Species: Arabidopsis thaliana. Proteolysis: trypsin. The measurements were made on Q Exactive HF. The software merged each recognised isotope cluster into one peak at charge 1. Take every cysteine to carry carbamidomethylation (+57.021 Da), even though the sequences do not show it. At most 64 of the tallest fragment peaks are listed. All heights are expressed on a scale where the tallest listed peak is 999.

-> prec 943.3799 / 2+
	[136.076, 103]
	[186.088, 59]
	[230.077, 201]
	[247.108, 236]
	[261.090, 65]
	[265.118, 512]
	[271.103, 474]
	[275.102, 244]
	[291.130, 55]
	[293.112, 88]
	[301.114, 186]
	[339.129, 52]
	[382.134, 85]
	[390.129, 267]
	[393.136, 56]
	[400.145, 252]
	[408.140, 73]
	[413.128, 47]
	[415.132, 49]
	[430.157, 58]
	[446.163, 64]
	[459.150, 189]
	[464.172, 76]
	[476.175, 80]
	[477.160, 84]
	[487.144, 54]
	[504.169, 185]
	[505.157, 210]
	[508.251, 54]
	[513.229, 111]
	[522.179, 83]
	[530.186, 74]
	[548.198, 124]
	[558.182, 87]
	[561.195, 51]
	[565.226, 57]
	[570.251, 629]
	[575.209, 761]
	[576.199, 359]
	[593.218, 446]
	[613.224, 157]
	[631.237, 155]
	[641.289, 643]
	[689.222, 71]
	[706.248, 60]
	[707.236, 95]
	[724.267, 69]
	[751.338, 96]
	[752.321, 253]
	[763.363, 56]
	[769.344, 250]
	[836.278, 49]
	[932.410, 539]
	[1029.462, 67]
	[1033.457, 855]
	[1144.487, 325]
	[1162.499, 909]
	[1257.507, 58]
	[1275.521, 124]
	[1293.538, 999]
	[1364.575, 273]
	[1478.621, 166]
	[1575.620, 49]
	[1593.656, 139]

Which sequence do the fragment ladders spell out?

The precursor m/z of 943.3799 at charge 2+ translates to a neutral mass of 1884.745 Da.

The y-ion series, read from the C-terminus, with a start of 19.018 (water plus a proton):
y2 271.103: +252.085 = a gap that may be D + H (this step gives no order)
y3 400.145: +129.042 = E
y4 513.229: +113.084 = L/I
y5 570.251: +57.022 = G
y6 641.289: +71.038 = A
y7 769.344: +128.055 = Q
y8 932.410: +163.066 = Y
y9 1033.457: +101.047 = T
y10 1162.499: +129.042 = E
y11 1293.538: +131.039 = M
y12 1364.575: +71.037 = A
y13 1478.621: +114.046 = N
y14 1593.656: +115.035 = D
Subtracting the last y ion from MH+: 292.10 = a gap that may be E + Y (this step gives no order)

b series from the N-terminal end, starting value H+ (1.007):
b2 293.112: +292.105 = a gap that may be E + Y (this step gives no order)
b3 408.140: +115.028 = D
b4 522.179: +114.039 = N
b5 593.218: +71.039 = A

That gives {292.105}DNAMETYQAGLE{252.085}; these steps do not settle the rest. Each L may be isoleucine.

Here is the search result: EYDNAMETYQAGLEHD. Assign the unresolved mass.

Gap 292.105 -> EY (292.106)
Gap 252.085 -> HD (252.086)
The whole peptide comes to 1884.747 Da, against 1884.745 measured.

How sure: 99%
What each peak is: y2 at 271.103; y3 at 400.145; y4 at 513.229; y5 at 570.251; y6 at 641.289; y7 at 769.344; y8 at 932.410; y9 at 1033.457; y10 at 1162.499; y11 at 1293.538; y12 at 1364.575; y13 at 1478.621; y14 at 1593.656; b2 at 293.112; b3 at 408.140; b4 at 522.179; b5 at 593.218; y3-H2O at 382.134; y7-H2O at 751.338; y7-NH3 at 752.321; y10-H2O at 1144.487; y11-H2O at 1275.521; b2-H2O at 275.102; b3-H2O at 390.129; b4-H2O at 504.169; b4-NH3 at 505.157; b5-H2O at 575.209; b6-H2O at 706.248; b6-NH3 at 707.236; b7-NH3 at 836.278; a2 at 265.118; a5 at 565.226; int(NA) at 186.088; int(DN) at 230.077; int(ME) at 261.090; int(DNA) at 301.114; Y immonium at 136.076